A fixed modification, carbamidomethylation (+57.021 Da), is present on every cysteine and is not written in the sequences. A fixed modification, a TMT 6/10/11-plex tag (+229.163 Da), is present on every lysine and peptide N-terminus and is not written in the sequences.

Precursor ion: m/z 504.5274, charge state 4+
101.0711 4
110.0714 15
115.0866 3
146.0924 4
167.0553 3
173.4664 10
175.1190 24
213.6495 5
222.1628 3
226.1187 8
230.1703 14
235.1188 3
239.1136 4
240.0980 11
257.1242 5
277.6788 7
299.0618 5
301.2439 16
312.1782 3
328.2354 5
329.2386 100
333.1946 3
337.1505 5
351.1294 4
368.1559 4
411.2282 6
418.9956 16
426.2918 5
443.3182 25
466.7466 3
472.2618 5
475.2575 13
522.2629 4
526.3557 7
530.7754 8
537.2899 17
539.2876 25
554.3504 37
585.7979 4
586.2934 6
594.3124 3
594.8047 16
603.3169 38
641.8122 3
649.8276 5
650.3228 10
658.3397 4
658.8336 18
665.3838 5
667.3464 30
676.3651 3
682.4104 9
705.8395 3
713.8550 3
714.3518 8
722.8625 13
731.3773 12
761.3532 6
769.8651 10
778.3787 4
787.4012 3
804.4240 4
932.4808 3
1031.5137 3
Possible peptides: {"VPQQQQQQQRPQHR": "99%"}
Formula: C81[13C]4H140N31[15N]O25; From protein: Uncharacterized protein (CTHT_0013350, G0S1E9); Residues: 181-194; Organism: Chaetomium thermophilum; Observed mass: 2014.080 Da
Ion assignments:
- immonium Q, 101.07
- immonium H, 110.07
- y1, 175.12
- int(PQ), 226.12
- whole tag, 230.17
- int(QQ), 257.12
- a1, 301.24
- y2, 312.18
- b1, 329.24
- y6^2, 411.23
- b2, 426.29
- y7-NH3^2, 466.75
- y7^2, 475.26
- a3, 526.36
- y8-NH3^2, 530.78
- y4, 537.29
- y8^2, 539.29
- b3, 554.35
- y9-NH3^2, 594.80
- y9^2, 603.32
- y10-NH3^2, 658.83
- b4-NH3, 665.38
- y10^2, 667.35
- y5-NH3, 676.37
- b4, 682.41
- y11-NH3^2, 722.86
- y11^2, 731.38
- y6-NH3, 804.42
- y7-NH3, 932.48

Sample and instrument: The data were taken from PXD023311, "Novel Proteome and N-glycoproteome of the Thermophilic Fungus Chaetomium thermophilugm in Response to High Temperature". Species: Thermochaetoides thermophila. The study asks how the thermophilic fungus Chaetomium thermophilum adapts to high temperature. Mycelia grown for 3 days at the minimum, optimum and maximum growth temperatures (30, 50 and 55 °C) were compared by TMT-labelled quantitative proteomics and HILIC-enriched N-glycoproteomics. The proteins had been digested by trypsin. For these measurements the instrument was Q Exactive Plus and fragmentation was done by HCD.